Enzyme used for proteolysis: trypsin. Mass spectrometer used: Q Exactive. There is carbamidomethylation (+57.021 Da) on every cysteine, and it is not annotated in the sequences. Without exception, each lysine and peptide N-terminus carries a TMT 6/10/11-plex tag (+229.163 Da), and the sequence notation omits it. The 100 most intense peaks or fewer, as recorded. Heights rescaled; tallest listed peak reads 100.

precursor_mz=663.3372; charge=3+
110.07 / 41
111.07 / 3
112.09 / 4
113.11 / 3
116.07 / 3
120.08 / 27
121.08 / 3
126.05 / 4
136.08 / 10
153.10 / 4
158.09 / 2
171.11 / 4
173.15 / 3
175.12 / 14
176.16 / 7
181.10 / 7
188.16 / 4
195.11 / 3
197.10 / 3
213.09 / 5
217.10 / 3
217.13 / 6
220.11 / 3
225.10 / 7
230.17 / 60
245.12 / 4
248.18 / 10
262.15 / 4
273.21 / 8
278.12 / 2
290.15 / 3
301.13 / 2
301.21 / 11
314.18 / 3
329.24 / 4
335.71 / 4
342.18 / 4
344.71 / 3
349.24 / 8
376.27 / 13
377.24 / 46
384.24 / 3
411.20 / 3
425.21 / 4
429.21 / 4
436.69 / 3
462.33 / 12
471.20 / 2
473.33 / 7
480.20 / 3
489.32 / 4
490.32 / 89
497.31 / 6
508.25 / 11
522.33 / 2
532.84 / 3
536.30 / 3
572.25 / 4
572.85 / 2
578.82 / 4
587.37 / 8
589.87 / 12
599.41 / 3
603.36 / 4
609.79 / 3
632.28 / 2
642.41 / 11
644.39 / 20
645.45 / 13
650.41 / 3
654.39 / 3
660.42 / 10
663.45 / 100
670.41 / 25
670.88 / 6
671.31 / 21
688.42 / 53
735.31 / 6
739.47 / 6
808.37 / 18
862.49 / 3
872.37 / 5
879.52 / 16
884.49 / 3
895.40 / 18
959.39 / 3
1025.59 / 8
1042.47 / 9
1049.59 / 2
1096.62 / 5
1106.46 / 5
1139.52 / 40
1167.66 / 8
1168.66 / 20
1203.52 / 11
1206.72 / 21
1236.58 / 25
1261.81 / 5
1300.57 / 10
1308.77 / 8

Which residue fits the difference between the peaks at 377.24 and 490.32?
The spacing comes out at 113.08. That corresponds to leucine or isoleucine (L/I), residue mass 113.08.

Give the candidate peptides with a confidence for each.
FIPTPPFSHYM[Oxidation]YSR - very high, 99%

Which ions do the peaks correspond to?
110.07 immonium H
111.07 immonium H isotope
112.09 immonium R-NH3
120.08 immonium F
121.08 immonium F isotope
136.08 immonium Y
158.09 y1-NH3
175.12 y1
195.11 int(PP)
197.10 int(SH-CO)
225.10 int(SH)
230.17 tag ion
245.12 y2-NH3
262.15 y2
301.13 int(HY)
342.18 int(PPF)
349.24 a1
377.24 b1
425.21 y3
429.21 int(PPFS)
436.69 y6(2+)
462.33 a2
471.20 y7-H2O(2+)
480.20 y7(2+)
490.32 b2
508.25 y4-CH4SO
572.25 y4
587.37 b3
632.28 int(PFSHY)
660.42 a4
670.41 b4-H2O
671.31 y5-CH4SO
688.42 b4
735.31 y5
808.37 y6-CH4SO
872.37 y6
895.40 y7-CH4SO
959.39 y7
1042.47 y8-CH4SO
1106.46 y8
1139.52 y9-CH4SO
1203.52 y9
1236.58 y10-CH4SO
1300.57 y10

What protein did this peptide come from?
dihydropyrimidinase (NEMVEDRAFT_v1g161336, A7RPQ7), residues 462 to 475.

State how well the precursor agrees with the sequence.
m/z (calc) = 663.3361; error = +1.6 ppm.